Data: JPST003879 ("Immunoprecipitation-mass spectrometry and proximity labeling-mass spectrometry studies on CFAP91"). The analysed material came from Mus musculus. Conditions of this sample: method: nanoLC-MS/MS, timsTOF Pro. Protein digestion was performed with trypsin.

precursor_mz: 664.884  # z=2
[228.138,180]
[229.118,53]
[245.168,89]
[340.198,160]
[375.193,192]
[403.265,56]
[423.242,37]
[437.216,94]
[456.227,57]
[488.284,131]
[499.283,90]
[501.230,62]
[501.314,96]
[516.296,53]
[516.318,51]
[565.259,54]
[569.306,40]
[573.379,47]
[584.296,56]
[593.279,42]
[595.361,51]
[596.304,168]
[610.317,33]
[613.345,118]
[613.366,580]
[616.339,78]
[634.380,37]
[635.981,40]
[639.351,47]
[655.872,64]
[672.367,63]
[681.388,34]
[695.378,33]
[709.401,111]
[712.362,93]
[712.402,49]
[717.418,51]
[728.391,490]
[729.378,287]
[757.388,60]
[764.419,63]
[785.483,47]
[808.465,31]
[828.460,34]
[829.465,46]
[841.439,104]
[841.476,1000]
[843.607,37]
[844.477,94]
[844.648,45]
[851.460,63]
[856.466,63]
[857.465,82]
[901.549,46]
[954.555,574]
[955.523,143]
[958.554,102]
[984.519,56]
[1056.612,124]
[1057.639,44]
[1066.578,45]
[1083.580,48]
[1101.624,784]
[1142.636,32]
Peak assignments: 516.318 = y5+, 613.366 = y6+, 728.391 = y7+, 841.476 = y8+, 954.555 = y9+, 1101.624 = y10+, 228.138 = b2+, 488.284 = b4+, 984.519 = b9+, 1083.580 = b10+, 499.283 = y5-NH3+, 655.872 = p-H2O++, 229.118 = int ID
Plausible peptides:
#1 (cam)-GLFIIDPNGVVK | 70%
Precursor neutral mass: 1327.753 Da